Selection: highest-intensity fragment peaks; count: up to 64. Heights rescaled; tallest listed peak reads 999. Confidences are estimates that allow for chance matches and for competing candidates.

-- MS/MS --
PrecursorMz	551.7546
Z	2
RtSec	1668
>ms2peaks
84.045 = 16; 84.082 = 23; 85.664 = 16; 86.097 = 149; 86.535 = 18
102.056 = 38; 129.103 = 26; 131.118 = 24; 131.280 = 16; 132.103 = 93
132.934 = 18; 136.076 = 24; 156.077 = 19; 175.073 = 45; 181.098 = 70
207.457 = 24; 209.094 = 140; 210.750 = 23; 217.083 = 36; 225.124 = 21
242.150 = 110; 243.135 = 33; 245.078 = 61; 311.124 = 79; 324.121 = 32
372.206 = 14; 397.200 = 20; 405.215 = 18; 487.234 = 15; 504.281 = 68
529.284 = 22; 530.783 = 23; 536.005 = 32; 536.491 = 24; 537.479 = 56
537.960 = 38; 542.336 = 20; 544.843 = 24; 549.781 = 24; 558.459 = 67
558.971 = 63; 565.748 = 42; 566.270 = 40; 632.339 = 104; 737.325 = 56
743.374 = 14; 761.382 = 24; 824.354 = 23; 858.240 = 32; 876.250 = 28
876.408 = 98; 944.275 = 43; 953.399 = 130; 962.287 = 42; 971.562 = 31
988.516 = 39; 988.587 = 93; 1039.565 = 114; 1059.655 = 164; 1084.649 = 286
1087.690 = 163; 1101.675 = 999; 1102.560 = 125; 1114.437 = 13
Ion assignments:
132.103	y1
504.281	y4
632.339	y5
761.382	y6
876.408	y7
487.234	y8^2+
243.135	y2-H2O
743.374	y6-H2O
209.094	b2-H2O
324.121	b3-H2O
737.325	b6-H2O
824.354	b7-H2O
953.399	b8-H2O
102.056	a1
84.045	imm(E-H2O)
86.097	imm(L/I)
Putative peptide: EPDEQRSEL (0.99)
PTMs: none
Calculated mass: 1101.4938 Da
Precursor mass error: +0.7 ppm
Bonds covered: 6 of 8
Protein: Tight junction protein ZO-3 (TJP3, O95049)
Protein's organism: Homo sapiens
Measured neutral mass: 1101.495 Da
Residues whose order the peaks leave open: R6-E8

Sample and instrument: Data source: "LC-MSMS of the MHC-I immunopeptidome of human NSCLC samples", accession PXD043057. Sample organism: Homo sapiens. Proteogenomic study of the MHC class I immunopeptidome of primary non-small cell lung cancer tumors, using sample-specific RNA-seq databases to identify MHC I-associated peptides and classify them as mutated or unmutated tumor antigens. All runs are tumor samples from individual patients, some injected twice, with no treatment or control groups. The peptides under study were measured in the absence of a protease digestion step. Which instrument? orbitrap.